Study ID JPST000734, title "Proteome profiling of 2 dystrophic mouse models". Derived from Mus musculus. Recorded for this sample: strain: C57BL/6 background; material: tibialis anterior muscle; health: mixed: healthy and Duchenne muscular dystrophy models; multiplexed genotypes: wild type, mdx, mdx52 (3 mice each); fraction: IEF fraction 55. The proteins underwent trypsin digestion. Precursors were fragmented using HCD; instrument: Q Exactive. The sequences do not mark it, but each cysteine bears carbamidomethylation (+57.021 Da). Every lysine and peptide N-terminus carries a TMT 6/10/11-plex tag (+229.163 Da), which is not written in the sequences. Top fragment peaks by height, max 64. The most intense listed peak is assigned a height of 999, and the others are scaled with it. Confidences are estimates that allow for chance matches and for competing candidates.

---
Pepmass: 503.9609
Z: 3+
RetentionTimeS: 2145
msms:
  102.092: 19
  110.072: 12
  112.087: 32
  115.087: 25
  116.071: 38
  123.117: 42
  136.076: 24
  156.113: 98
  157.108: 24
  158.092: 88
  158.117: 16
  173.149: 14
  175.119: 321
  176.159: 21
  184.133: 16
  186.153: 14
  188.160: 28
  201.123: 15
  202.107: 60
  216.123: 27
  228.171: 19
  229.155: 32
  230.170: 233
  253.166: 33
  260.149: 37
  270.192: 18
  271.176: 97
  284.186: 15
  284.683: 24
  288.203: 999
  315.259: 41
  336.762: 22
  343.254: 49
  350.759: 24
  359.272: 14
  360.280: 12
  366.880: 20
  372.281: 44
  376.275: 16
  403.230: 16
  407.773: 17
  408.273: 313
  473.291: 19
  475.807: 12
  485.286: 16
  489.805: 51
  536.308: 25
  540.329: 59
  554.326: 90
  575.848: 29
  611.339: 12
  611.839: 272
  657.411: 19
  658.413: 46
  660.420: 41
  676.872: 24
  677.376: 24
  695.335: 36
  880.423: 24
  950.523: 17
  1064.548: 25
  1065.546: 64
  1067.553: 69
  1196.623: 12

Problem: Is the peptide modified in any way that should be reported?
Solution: None to report.

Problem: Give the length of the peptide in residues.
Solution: Peptide length = 8 residues.

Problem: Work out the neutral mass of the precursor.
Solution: Computed: 1508.861 Da. Method: (m/z − 1.00728) × 3.

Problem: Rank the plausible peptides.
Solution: LKDYEDLR (99%)

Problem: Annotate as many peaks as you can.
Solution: 112.087 -> Imm-R-NH3 | 136.076 -> Imm-Y | 157.108 -> y(1)-H2O | 158.092 -> y(1)-NH3 | 175.119 -> y(1) | 230.170 -> intact tag | 270.192 -> y(2)-H2O | 271.176 -> y(2)-NH3 | 288.203 -> y(2) | 315.259 -> a(1) | 343.254 -> b(1) | 350.759 -> b(2)²⁺ | 403.230 -> y(3) | 408.273 -> b(3)²⁺ | 473.291 -> internal-KD | 489.805 -> b(4)²⁺ | 554.326 -> b(5)²⁺ | 611.839 -> b(6)²⁺ | 695.335 -> y(5)

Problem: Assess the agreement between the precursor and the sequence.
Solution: Computed m/z 503.9608, giving +0.3 ppm error.

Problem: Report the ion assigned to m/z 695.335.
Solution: m/z 695.335 = y(5); the last 5 residues (YEDLR), charge 1+.

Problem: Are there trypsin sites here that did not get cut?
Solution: Missed cleavage count: 1; located after K2.

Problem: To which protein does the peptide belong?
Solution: Laminin subunit gamma-1 (Lamc1, P02468), residues 1302 to 1309.